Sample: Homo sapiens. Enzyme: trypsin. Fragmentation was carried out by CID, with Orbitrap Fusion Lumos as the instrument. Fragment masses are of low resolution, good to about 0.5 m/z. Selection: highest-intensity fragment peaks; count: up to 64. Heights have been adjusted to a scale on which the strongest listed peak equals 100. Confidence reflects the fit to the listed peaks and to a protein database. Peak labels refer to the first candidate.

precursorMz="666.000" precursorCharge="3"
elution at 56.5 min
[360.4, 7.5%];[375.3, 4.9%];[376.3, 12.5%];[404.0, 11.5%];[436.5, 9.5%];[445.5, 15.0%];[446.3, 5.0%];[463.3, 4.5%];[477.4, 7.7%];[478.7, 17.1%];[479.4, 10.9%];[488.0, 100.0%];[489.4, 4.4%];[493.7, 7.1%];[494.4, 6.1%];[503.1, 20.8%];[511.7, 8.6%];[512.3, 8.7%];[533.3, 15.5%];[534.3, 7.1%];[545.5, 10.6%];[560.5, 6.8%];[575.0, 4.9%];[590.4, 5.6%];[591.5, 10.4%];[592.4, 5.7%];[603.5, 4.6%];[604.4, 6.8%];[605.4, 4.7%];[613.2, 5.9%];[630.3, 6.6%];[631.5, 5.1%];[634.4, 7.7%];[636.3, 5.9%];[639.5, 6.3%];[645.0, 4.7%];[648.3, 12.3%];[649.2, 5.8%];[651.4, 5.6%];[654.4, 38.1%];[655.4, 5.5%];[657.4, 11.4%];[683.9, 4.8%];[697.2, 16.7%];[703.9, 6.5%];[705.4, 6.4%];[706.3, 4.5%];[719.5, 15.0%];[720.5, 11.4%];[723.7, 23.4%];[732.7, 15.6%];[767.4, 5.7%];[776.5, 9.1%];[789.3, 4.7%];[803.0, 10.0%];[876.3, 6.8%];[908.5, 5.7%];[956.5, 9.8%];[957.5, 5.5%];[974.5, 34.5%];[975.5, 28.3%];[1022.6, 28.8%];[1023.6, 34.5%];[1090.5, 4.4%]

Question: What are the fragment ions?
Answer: 375.3 is y3+ +EAR, 533.3 is y5+ +SA, 604.4 is y6+ +A, 705.4 is y7+ +T, 974.5 is y10+ +PGD, 488.0 is y10++, 545.5 is y11++ +D, 639.5 is y13++ +ST, 591.5 is b3+ +(tmt)-TFL, 719.5 is b4+ +Q, 404.0 is b5++ +S, 1022.6 is b7+ +TD, 560.5 is b8++ +P, 697.2 is b11++ +GDT, 732.7 is b12++ +A, 956.5 is y10-H2O+, 534.3 is y5+ isotope

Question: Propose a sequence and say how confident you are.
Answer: (tmt)-TFLQSTDPGDTASAEAR
Certainty: 0.99

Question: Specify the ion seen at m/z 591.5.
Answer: m/z 591.5: b3+, the first 3 residues (TFL), charge 1+.